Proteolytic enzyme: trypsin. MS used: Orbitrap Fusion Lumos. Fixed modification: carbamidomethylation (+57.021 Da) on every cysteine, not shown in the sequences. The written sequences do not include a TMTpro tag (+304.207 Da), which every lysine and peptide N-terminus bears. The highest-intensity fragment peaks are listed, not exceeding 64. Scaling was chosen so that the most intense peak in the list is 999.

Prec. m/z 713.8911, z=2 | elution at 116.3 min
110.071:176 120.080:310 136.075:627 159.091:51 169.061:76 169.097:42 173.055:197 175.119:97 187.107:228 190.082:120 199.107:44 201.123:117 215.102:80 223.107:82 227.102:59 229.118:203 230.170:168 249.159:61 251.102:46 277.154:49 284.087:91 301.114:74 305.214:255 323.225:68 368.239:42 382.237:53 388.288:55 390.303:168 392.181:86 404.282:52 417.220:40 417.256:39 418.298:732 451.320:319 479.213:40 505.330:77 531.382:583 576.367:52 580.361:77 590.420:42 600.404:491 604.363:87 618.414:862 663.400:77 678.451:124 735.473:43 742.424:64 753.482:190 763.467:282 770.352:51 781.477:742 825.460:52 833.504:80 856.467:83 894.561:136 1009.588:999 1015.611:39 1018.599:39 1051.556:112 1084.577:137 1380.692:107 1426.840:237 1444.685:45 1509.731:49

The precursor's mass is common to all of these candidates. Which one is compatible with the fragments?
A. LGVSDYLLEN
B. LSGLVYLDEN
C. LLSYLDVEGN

C. Matches among the b and y ions: 1 for A, 2 for B and 7 for C.

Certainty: 99%
Peak annotations: 136.075 imm. Y, 173.055 y2-NH3, 187.107 int DV-CO, 190.082 y2, 201.123 int LS, 215.102 int DV, 223.107 int SY-CO, 229.118 int LD, 249.159 int YL-CO, 251.102 int SY, 277.154 int YL, 301.114 y3-H2O, 305.214 whole tag, 390.303 a1, 392.181 int YLD, 418.298 b1, 479.213 int SYLD, 531.382 b2, 590.420 a3, 600.404 b3-H2O, 618.414 b3, 753.482 a4, 763.467 b4-H2O, 781.477 b4, 894.561 b5, 1009.588 b6